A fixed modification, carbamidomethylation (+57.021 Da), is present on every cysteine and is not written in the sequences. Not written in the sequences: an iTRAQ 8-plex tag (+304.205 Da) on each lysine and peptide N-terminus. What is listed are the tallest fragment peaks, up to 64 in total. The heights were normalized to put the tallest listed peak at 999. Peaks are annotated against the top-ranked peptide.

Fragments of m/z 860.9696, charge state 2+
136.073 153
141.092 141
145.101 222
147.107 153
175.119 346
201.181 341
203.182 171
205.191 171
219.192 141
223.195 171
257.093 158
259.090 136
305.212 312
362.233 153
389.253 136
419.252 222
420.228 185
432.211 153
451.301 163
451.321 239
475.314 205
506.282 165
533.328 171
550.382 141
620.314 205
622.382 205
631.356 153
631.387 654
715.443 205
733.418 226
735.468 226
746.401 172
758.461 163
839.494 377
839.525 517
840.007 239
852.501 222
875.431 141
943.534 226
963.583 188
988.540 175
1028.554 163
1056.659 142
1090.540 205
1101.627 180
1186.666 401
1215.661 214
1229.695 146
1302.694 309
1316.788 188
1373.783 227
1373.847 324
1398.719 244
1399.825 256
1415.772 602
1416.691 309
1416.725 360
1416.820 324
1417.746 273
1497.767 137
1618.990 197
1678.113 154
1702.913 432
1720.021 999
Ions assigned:
- y5, 631.387
- b10-NH3, 1416.725
- y1, 175.119
- whole tag, 305.212
- y11, 1302.694
- b4, 733.418
- b1, 419.252
- y10, 1215.661
- y9, 1101.627
- y8, 988.540
- y6, 746.401
- b2, 506.282
- y7, 875.431
- y3, 389.253
Putative IDs:
1. NSNILEDLETLR: 99%
Mass error: -3.7 ppm | Bond coverage: 9 of 11 | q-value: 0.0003 | Protein: Coatomer subunit delta (ARCN1, A0ABI8ACA0) | Neutral mass: 1719.925 Da | Order not shown by the fragments: L8-E9, T10-L11

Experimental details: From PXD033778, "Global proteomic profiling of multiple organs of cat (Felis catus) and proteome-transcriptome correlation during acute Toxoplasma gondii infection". Sampled organism(s): Felis catus. Recorded for this sample: time: 7 days post-infection. Cleaved with trypsin. Acquisition instrument: TripleTOF 5600.